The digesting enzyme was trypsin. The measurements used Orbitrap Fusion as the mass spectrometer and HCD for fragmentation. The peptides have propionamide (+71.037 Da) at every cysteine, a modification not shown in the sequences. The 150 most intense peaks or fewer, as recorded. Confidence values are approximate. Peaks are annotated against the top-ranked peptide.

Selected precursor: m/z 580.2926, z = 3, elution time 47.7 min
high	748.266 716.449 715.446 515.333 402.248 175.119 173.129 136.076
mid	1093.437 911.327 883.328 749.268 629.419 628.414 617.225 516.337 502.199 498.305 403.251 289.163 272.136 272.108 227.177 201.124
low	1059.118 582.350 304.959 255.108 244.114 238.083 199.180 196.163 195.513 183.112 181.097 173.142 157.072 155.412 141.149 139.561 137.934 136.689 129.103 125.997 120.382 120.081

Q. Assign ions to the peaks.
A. 175.119 -> y1, 289.163 -> y2, 402.248 -> y3, 515.333 -> y4, 628.414 -> y5, 715.446 -> y6, 748.266 -> b6, 911.327 -> b7, 272.136 -> y2-17, 498.305 -> y4-17, 1093.437 -> b9-18, 173.129 -> int(LS-28), 183.112 -> int(LS-18), 199.180 -> int(LI-28), 201.124 -> int(LS), 227.177 -> int(LI), 244.114 -> int(PC-28), 272.108 -> int(PC), 502.199 -> int(PCTE), 617.225 -> int(PCTED), 136.076 -> imm Y, 403.251 -> y3 isotope, 516.337 -> y4 isotope, 629.419 -> y5 isotope, 716.449 -> y6 isotope, 749.268 -> b6 isotope

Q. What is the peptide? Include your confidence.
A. MPCTEDYLSLILNR
Probability: 99%

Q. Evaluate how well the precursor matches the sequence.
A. +7.5 ppm, based on a calculated m/z of 580.2883.

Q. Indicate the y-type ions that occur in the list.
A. y1, y2, y3, y4, y5 and y6.